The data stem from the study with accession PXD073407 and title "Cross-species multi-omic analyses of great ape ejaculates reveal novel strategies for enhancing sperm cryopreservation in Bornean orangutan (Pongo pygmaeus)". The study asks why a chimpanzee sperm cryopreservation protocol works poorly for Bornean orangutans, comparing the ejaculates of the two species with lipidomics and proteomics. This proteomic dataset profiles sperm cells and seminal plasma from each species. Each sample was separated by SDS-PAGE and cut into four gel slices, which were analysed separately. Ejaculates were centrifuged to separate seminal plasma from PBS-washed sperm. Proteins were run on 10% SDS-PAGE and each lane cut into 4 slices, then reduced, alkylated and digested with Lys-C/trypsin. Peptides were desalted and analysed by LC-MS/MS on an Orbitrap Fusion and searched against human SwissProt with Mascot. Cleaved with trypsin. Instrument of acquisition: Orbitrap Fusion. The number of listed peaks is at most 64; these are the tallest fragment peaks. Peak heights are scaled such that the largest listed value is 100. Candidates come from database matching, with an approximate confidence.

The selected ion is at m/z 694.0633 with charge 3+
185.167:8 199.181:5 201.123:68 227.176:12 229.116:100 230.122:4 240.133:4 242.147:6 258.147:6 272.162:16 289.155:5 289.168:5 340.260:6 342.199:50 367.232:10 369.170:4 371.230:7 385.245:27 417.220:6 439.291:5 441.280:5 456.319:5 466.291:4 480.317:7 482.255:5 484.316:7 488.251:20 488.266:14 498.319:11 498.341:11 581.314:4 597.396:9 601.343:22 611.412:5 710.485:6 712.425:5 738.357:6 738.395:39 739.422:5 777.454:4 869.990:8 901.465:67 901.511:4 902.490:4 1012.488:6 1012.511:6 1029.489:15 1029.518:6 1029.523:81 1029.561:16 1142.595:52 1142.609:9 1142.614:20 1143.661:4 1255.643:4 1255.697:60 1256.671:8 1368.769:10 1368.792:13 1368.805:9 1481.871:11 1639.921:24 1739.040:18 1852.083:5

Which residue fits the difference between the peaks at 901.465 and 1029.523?
Between the peaks lies a gap of 128.058, matching glutamine (Q), for which the residue mass is 128.059.

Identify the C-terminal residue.
R (arginine).

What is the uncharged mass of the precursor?
The calculation (m/z − 1.00728) × 3 returns 2079.168 Da.

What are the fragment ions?
y4 = 417.22; y5 +A = 488.25; y6 +L = 601.34; y7 +H = 738.40; y8 +Y = 901.47; y9 +Q = 1029.52; y10 +I = 1142.61; y11 +L = 1255.70; y12 +L = 1368.77; y13 +L = 1481.87; y15 +SA = 1639.92; y16²⁺ +V = 869.99; y17 +I = 1852.08; b2 +DL = 229.12; b3 +I = 342.20; b7 = 712.43; y9-NH3 = 1012.49; a2 = 201.12; int(LI-CO) = 199.18; int(LI) = 227.18; int(VSA-H2O) = 240.13; int(VSA) = 258.15; int(SAL) = 272.16; int(LLL) = 340.26; int(IVSA) = 371.23; int(SALL) = 385.25; b2 isotope = 230.12

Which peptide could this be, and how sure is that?
1. DLIVSALLLIQYHLAQGGR (confidence 0.99)

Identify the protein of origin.
AKAP3 isoform 1 (AKAP3, A0A6D2XEQ1, Pan troglodytes), residues 526 to 544.

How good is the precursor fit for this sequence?
Taking 694.0686 as the calculated m/z, the error equals -7.7 ppm.

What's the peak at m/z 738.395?
At m/z 738.395 the ion is y7, which denotes the last 7 residues (HLAQGGR), charge 1+.